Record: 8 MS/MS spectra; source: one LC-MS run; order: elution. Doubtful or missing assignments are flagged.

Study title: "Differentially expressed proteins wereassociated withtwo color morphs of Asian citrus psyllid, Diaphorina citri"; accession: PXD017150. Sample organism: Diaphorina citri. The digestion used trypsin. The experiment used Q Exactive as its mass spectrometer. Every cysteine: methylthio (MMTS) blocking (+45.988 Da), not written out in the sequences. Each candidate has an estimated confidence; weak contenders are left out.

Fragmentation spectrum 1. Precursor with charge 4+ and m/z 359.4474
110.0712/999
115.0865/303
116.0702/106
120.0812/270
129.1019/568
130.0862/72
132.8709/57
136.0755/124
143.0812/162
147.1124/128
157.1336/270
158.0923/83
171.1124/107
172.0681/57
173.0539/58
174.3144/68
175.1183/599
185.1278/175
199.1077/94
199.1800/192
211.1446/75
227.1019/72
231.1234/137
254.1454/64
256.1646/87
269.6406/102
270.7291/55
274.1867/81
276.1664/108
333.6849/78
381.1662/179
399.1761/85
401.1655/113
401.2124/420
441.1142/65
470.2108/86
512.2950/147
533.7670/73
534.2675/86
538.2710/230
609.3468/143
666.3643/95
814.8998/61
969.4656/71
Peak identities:
y1	175.1183
y3	401.2124
y4	538.2710
y4 2+	269.6406
y5	666.3643
y5 2+	333.6849
y8	969.4656
y9 2+	533.7670
b2	143.0812
b3	256.1646
y1-NH3	158.0923
a2	115.0865
internal-AL-CO	157.1336
internal-PT-CO	171.1124
internal-AL	185.1278
internal-PT	199.1077
internal-LP	211.1446
internal-PE	227.1019
internal-PTSD	401.1655
H immonium	110.0712
y9 2+ iso1	534.2675
Candidates:
1) AALLPTSDKHPER | 0.99
Modified residues: none | Calculated monoisotopic mass: 1433.7627 Da | Matched intensity: 60% | Measured neutral mass: 1433.760 Da | Specificity: one end was not made by the enzyme

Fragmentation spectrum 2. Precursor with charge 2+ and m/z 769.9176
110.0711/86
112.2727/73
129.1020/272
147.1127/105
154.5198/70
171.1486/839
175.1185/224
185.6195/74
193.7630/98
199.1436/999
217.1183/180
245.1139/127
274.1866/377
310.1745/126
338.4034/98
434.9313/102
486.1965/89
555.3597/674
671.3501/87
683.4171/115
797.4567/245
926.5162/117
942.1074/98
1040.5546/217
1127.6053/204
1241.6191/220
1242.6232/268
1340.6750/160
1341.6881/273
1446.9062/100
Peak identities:
y1	175.1185
y2	274.1866
y5	555.3597
y6	683.4171
y7	797.4567
y9	1040.5546
y11	1241.6191
b2	199.1436
a2	171.1486
internal-N(deam)QNQ	486.1965
y11 iso1	1242.6232
Candidates:
1) VVVNSN(deam)QNQPAIVR | 0.60
2) VVVNSNQ(deam)NQPAIVR | 0.20
3) VVVNSNQN(deam)QPAIVR | 0.10
4) VVVN(deam)SNQNQPAIVR | 0.05
The peaks do not settle the modification site.
Measured neutral mass: 1537.821 Da

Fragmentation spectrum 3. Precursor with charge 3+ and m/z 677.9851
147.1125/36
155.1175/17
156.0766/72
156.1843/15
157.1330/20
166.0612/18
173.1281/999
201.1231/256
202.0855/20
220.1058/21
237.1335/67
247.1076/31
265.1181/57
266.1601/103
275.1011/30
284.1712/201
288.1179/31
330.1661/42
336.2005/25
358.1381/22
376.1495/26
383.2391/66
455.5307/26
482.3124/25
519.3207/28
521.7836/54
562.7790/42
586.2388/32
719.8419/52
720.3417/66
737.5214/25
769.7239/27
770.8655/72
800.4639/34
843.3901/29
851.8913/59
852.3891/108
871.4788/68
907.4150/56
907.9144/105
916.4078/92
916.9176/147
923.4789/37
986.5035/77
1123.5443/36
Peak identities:
y1	147.1125
y2	284.1712
y3	383.2391
y4	482.3124
y8	871.4788
y9	986.5035
y13 2+	719.8419
y15 2+	851.8913
y16 2+	916.4078
b2	201.1231
b3	330.1661
y2-H2O	266.1601
y15-NH3 2+	843.3901
y16-H2O 2+	907.4150
a2	173.1281
internal-VH	237.1335
internal-YT-H2O	247.1076
internal-YT	265.1181
internal-TAD	288.1179
internal-VVH	336.2005
y13 2+ iso1	720.3417
y15 2+ iso1	852.3891
y16-H2O 2+ iso1	907.9144
y16 2+ iso1	916.9176
Candidates:
1) TVEYTADEHN(deam)GFNAVVHK | 0.98
Modified residues: deamidation on N10 | Calculated monoisotopic mass: 2030.9334 Da | Matched intensity: 81% | Measured neutral mass: 2030.933 Da

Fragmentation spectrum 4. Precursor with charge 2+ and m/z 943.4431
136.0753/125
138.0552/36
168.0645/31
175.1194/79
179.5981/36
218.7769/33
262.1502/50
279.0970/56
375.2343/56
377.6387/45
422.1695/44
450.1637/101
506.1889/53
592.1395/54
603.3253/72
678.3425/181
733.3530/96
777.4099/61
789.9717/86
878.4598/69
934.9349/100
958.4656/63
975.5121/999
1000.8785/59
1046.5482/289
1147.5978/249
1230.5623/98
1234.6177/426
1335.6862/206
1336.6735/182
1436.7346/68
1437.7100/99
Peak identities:
y1	175.1194
y2	262.1502
y3	375.2343
y6	678.3425
y7	777.4099
y8	878.4598
y9	975.5121
y10	1046.5482
y11	1147.5978
y12	1234.6177
y13	1335.6862
y14	1436.7346
b2	279.0970
b4	450.1637
a4	422.1695
p-NH3 2+	934.9349
Y immonium	136.0753
Candidates:
1) YN(deam)GNTTSTAPTVSSELSR | 0.90
Modified residues: deamidation on N2 | Calculated monoisotopic mass: 1884.8701 Da | Matched intensity: 75% | Measured neutral mass: 1884.872 Da

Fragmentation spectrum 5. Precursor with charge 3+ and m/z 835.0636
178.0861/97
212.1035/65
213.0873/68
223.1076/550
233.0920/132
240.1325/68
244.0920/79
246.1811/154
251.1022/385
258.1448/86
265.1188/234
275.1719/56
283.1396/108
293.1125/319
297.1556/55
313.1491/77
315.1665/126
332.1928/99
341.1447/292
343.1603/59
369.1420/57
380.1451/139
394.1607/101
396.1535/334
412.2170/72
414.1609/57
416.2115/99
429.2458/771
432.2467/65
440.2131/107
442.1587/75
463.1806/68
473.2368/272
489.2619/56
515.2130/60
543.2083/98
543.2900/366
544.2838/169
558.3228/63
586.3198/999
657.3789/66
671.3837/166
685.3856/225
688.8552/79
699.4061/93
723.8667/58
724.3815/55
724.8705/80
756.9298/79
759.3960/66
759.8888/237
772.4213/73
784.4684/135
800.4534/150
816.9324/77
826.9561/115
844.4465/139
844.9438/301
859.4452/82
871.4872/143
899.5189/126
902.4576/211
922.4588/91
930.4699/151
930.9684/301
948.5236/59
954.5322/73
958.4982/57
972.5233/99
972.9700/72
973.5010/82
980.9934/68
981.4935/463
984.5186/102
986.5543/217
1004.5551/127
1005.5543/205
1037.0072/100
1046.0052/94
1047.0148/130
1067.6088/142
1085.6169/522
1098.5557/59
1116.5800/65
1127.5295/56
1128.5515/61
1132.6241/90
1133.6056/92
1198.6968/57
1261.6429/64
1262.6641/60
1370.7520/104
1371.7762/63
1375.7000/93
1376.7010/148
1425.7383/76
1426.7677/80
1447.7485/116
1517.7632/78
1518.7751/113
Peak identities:
y2	275.1719
y3	332.1928
y4	429.2458
y5	543.2900
y6	671.3837
y7	784.4684
y9	1004.5551
y10	1132.6241
y11	1261.6429
y12	1375.7000
y13 2+	723.8667
y14	1517.7632
y14 2+	759.3960
y16 2+	844.4465
y18 2+	930.4699
y19 2+	980.9934
b2	251.1022
b3	414.1609
b4	543.2083
y2-NH3	258.1448
y3-NH3	315.1665
y4-NH3	412.2170
y20-NH3 2+	1037.0072
b2-H2O	233.0920
b3-H2O	396.1535
a2	223.1076
a4	515.2130
internal-PGQ	283.1396
internal-GN(deam)GI	343.1603
internal-SYE	380.1451
internal-YET	394.1607
y18 2+ iso1	930.9684
y12 iso1	1376.7010
y14 iso1	1518.7751
Candidates:
1) YSYETGN(deam)GIAANEQGYLKNPGQK | 0.95
Modified residues: deamidation on N7 | Calculated monoisotopic mass: 2502.1663 Da | Matched intensity: 38% | Measured neutral mass: 2502.169 Da

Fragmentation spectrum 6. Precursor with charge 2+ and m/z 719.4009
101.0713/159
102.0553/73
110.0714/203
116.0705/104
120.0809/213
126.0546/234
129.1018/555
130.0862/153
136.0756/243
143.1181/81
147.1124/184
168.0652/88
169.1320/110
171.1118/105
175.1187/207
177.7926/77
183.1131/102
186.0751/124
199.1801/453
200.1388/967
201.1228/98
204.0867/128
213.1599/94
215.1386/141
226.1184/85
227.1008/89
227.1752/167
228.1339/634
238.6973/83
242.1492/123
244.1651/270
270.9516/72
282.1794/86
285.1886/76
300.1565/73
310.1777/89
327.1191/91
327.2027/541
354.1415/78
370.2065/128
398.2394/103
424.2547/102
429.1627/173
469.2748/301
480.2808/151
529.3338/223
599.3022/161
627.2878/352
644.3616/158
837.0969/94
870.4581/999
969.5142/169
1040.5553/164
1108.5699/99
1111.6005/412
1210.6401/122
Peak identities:
y1	147.1124
y2	244.1651
y5	529.3338
y6	644.3616
y8	870.4581
y9	969.5142
y10	1040.5553
y11	1111.6005
b2	228.1339
b3	327.2027
b4	398.2394
b5	469.2748
y1-H2O	129.1018
y1-NH3	130.0862
b3-NH3	310.1777
a2	200.1388
internal-VA-CO	143.1181
internal-VA	171.1118
internal-LV	213.1599
internal-PE	227.1008
internal-VAA	242.1492
internal-PEN(deam)S	429.1627
E immonium	102.0553
Candidates:
1) NLVAAVPEN(deam)SVVPK | 0.99
Modified residues: deamidation on N9 | Calculated monoisotopic mass: 1436.7875 Da | Matched intensity: 59% | Measured neutral mass: 1436.787 Da

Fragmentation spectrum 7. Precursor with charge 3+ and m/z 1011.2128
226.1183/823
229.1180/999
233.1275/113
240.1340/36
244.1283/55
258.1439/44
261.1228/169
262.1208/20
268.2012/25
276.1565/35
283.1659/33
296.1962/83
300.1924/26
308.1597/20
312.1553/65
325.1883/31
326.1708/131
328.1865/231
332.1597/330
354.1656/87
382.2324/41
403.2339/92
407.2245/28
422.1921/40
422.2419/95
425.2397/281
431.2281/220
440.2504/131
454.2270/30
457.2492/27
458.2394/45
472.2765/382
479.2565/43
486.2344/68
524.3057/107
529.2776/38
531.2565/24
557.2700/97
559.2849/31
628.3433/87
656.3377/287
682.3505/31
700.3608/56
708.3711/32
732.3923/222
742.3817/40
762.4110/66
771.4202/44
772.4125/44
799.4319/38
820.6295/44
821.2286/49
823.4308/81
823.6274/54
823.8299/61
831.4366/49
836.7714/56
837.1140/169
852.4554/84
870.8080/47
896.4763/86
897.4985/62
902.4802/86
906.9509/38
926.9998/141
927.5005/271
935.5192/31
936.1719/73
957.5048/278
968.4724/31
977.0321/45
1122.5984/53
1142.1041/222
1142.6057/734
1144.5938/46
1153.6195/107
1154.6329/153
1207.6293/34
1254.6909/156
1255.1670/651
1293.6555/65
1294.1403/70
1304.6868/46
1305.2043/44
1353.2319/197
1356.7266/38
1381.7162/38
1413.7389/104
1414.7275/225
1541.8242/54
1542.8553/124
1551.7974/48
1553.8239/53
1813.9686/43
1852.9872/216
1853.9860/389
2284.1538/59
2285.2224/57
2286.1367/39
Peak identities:
y4	458.2394
y6	628.3433
y13 2+	732.3923
b16	1852.9872
b16 2+	926.9998
b20 2+	1153.6195
y7-NH3	708.3711
b3-NH3	296.1962
b16 2+ iso1	927.5005
b16 iso1	1853.9860
Candidates:
1) AIKPKDNLKPEGEFERPVKEPLGPADR isolated at M+1 | 0.20
2) AIKPKDN(deam)LKPEGEFERPVKEPLGPADR | 0.15
The 1 Da shift has two readings: isotope or deamidation.
Measured neutral mass: 3030.617 Da (M+1 peak)

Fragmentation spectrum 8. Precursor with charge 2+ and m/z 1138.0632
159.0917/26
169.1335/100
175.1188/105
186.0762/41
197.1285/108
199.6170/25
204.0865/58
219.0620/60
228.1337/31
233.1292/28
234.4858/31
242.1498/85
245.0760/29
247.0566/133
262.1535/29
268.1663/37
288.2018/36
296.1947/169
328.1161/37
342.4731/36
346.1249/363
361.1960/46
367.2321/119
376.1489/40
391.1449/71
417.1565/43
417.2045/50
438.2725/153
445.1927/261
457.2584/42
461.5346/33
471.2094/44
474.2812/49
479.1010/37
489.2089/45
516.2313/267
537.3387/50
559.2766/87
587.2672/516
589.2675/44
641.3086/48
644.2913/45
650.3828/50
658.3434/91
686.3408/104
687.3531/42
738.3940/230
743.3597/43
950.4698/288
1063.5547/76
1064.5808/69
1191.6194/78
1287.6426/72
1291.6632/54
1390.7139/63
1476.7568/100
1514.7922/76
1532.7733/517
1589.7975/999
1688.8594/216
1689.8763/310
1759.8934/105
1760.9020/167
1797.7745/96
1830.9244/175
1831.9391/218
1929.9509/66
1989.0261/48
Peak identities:
y1	175.1188
y2	288.2018
y3	474.2812
y5	738.3940
y7	950.4698
y8	1063.5547
y9	1191.6194
y12	1532.7733
y13	1589.7975
y14	1688.8594
y15	1759.8934
y16	1830.9244
b2	247.0566
b3	346.1249
b4	445.1927
b5	516.2313
b6	587.2672
b7	686.3408
b8	743.3597
y3-NH3	457.2584
b3-H2O	328.1161
a2	219.0620
a6	559.2766
a7	658.3434
internal-PV-CO	169.1335
internal-PV	197.1285
internal-AVG	228.1337
internal-QL	242.1498
internal-PVV	296.1947
internal-PVVA	367.2321
internal-PDY	376.1489
internal-PVVAA	438.2725
internal-PVVAAV	537.3387
W immonium	159.0917
y14 iso1	1689.8763
y15 iso1	1760.9020
y16 iso1	1831.9391
Candidates:
1) CPVVAAVGPTE(me)QLPDYTWLR | 0.85
Modified residues: methylation on E11 | Calculated monoisotopic mass: 2274.1177 Da | Matched intensity: 81% | Measured neutral mass: 2274.112 Da